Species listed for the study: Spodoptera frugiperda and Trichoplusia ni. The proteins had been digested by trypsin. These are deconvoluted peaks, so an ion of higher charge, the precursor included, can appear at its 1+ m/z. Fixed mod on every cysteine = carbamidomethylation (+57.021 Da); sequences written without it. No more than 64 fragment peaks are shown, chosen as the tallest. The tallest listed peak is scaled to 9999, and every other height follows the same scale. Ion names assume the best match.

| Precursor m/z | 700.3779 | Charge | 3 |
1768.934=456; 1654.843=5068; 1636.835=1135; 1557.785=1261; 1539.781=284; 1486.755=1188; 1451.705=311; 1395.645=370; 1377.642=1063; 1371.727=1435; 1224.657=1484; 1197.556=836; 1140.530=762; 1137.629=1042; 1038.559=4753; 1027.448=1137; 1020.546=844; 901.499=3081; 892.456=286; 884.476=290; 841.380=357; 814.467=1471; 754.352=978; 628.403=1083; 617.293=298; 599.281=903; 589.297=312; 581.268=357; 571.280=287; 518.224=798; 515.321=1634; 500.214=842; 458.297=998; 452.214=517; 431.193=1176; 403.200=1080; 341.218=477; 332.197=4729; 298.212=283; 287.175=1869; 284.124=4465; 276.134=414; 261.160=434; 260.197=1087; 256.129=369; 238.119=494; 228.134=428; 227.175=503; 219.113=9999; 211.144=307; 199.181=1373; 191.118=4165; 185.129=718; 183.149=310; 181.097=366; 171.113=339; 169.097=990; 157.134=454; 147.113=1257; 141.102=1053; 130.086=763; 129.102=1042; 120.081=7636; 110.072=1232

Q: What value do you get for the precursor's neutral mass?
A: Computed: 2098.112 Da. Method: (m/z − 1.00728) × 3.

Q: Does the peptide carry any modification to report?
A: None.

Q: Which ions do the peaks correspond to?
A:
147.113: y1 +K
260.197: y2 +L
458.297: y4 +PT
515.321: y5 +G
628.403: y6 +L
814.467: y8 +GE
901.499: y9 +S
1038.559: y10 +H
1137.629: y11 +V
1224.657: y12 +S
1371.727: y13 +F
1486.755: y14 +D
1557.785: y15 +A
1654.843: y16 +P
884.476: y17 2+ +L
219.113: b2 +FA
332.197: b3 +I
129.102: y1-H2O
130.086: y1-NH3
1020.546: y10-H2O
1539.781: y15-H2O
1636.835: y16-H2O
191.118: a2
141.102: internal PA-CO
157.134: internal AI-CO
169.097: internal PA
171.113: internal LG
183.149: internal LP-CO
185.129: internal AI
199.181: internal IL-CO
211.144: internal LP
227.175: internal IL
238.119: internal GPT-H2O
256.129: internal GPT
284.124: internal PAD
298.212: internal AIL
431.193: internal PADF
518.224: internal PADFS
617.293: internal PADFSV
110.072: imm H
120.081: imm F

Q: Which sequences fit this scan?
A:
1) FAILPADFSVHSGELGPTLK	confident